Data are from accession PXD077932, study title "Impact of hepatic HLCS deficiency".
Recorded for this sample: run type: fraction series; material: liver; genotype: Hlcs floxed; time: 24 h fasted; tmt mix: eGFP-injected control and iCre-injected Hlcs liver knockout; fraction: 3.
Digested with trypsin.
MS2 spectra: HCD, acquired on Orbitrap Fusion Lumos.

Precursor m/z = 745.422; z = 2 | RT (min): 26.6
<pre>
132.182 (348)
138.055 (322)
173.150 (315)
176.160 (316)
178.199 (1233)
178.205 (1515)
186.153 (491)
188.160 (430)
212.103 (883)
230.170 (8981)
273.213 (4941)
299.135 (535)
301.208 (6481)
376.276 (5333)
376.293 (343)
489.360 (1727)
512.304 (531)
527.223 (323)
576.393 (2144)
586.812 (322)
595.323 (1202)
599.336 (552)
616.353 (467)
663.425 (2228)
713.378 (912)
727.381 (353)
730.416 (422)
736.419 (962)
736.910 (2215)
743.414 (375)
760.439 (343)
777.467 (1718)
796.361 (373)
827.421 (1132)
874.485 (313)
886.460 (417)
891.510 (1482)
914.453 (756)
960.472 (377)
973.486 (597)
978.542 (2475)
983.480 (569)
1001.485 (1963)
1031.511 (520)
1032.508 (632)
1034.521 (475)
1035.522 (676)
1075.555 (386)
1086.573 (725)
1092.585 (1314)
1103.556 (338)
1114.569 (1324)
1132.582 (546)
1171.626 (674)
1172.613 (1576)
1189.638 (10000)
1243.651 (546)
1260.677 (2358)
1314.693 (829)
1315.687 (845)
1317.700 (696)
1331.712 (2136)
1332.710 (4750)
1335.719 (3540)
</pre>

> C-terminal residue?
That is lysine (K).

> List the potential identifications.
(+229.16)-APNSNNSSIK(+229.16) (high, 99%)

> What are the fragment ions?
212.103 → int(PN)
230.170 → cleaved tag
273.213 → a1
299.135 → int(PNS)
301.208 → b1
376.276 → y1
489.360 → y2
512.304 → b3
527.223 → int(PNSNN)
576.393 → y3
586.812 → y9-NH3++
595.323 → y9++
599.336 → b4
663.425 → y4
713.378 → b5
736.419 → parent-H2O++
736.910 → parent-NH3++
760.439 → y5-NH3
777.467 → y5
827.421 → b6
874.485 → y6-NH3
886.460 → a7
891.510 → y6
914.453 → b7
973.486 → a8
978.542 → y7
983.480 → b8-H2O
1001.485 → b8
1075.555 → y8-NH3
1086.573 → a9
1092.585 → y8
1114.569 → b9
1171.626 → y9-H2O
1172.613 → y9-NH3
1189.638 → y9

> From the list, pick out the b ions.
b1, b3, b4, b5, b6, b7, b8 and b9.

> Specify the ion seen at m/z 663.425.
The signal at m/z 663.425 corresponds to y4, namely the last 4 residues (SSIK), charge 1+.

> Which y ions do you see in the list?
y1, y2, y3, y4, y5, y6, y7, y8 and y9.